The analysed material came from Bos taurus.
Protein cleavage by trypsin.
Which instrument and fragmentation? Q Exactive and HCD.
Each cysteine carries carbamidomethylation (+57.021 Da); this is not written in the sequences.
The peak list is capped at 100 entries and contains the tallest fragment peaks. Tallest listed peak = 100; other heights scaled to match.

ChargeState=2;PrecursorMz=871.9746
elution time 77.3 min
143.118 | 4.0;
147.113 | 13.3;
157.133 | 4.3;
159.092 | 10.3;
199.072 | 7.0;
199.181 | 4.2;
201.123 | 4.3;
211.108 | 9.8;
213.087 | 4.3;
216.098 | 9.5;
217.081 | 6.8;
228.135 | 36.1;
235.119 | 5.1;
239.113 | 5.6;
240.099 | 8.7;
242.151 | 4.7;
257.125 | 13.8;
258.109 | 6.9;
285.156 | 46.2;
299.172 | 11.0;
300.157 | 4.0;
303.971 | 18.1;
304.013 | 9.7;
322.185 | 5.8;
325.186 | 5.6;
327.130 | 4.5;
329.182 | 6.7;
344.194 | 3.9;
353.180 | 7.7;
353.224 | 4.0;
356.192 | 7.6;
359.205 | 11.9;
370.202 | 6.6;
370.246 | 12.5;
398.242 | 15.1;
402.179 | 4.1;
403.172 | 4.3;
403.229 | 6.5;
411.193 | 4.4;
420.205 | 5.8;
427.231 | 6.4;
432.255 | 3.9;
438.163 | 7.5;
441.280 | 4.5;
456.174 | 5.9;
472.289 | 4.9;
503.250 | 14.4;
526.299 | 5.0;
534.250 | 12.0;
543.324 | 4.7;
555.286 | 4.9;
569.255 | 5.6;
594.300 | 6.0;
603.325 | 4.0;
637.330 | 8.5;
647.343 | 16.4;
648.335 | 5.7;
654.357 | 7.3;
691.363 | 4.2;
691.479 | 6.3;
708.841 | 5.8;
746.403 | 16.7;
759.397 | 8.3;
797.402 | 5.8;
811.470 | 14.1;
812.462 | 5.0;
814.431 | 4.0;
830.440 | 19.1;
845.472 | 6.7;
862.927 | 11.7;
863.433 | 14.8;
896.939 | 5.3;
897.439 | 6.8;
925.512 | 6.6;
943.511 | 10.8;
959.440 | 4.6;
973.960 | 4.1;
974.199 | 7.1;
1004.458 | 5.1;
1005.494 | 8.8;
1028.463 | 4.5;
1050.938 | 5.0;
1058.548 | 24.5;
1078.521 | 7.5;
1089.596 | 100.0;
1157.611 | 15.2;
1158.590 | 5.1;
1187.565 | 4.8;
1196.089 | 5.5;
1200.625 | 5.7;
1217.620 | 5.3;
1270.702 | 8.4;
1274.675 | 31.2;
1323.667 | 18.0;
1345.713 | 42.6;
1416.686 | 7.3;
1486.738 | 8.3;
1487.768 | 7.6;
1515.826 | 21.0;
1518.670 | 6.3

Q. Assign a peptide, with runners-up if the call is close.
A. VQGIAGQPFVVLNSGEK
Confidence: 99%

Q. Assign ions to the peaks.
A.
147.11: y1
420.21: y4
534.25: y5
647.34: y6
746.40: y7
845.47: y8
1089.60: y10
1274.68: y12
1345.71: y13
1515.83: y15
228.14: b2
285.16: b3
398.24: b4
526.30: b6
654.36: b7
1200.63: y11-NH3
211.11: b2-NH3
637.33: b7-NH3
370.25: a4
242.15: internal-GIA
257.13: internal-AGQ
299.17: internal-QGI

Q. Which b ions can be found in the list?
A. b2, b3, b4, b6 and b7.

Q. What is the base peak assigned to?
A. The signal at m/z 1089.596 is annotated y10: the last 10 residues (PFVVLNSGEK), charge 1+.